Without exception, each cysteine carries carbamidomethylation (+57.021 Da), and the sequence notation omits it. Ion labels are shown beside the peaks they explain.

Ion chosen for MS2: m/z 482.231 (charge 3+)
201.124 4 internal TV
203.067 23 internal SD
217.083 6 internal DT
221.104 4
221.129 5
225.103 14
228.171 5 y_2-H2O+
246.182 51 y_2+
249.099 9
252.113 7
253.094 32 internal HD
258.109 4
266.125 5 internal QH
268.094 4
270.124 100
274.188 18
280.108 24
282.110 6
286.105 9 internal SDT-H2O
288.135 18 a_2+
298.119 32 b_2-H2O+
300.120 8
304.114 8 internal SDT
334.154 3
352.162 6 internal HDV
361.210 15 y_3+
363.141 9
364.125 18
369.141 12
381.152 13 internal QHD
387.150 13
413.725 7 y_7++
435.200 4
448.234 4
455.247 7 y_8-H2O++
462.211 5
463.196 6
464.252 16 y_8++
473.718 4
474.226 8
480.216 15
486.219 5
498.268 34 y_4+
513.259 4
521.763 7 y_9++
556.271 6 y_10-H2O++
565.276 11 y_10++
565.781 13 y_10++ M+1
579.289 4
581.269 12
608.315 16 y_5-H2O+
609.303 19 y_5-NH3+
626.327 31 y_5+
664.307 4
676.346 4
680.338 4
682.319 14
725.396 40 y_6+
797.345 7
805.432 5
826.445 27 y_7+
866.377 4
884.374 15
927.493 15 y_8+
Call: EWSDTTVQHDVK
ID confidence: very strong
Matched intensity: 55%; Cleavages seen: 9 of 11; Source protein: Endoplasmic reticulum chaperone BiP (LOC113523104, A0A6J1X9D6); Protein positions: 105-116; Protein's organism: Galleria mellonella; Observed mass: 1443.671 Da

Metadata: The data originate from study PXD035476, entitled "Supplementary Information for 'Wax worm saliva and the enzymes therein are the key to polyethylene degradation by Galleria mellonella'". Origin (species): Galleria mellonella. Conditions of this sample: material: saliva; time: larva; medium: beeswax. The enzyme used for digestion was trypsin. Data were collected on Q Exactive HF.